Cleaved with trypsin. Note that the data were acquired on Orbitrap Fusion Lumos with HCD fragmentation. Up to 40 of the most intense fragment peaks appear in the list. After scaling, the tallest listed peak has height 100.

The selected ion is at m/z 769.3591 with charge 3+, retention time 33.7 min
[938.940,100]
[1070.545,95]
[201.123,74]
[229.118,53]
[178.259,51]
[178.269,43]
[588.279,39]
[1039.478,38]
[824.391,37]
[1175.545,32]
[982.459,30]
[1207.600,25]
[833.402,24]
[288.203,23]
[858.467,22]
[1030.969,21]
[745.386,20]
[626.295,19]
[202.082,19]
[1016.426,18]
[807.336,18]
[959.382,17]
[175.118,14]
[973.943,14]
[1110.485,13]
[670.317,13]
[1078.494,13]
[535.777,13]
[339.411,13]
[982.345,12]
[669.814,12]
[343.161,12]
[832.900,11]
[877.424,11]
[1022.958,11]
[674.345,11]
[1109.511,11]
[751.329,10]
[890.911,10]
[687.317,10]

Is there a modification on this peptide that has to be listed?
Modifications to report: none.

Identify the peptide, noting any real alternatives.
VENSPDQQNSHPDLAQEEIR
ID confidence: almost certain

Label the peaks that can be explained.
y1 = 175.118; a2 = 201.123; internal-NS = 202.082; b2 = 229.118; y2 = 288.203; b3 = 343.161; y9++ = 535.777; y5 = 674.345; y6 = 745.386; y14-NH3++ = 824.391; y14++ = 832.900; y7 = 858.467; y16++ = 938.940; y17-NH3++ = 973.943; y17++ = 982.459; y18-NH3++ = 1030.969; y18++ = 1039.478; y9 = 1070.545; y10 = 1207.600

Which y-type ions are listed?
y1, y2, y5, y6, y7, y9, y10, y14, y16, y17 and y18.

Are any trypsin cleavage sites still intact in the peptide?
The peptide contains none.

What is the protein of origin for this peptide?
Contactin associated protein 2 (CNTNAP2, A0A096MZP6, Papio anubis), residues 992 to 1011.

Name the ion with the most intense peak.
m/z 938.940 corresponds to y16++, i.e. the last 16 residues (PDQQNSHPDLAQEEIR), charge 2+.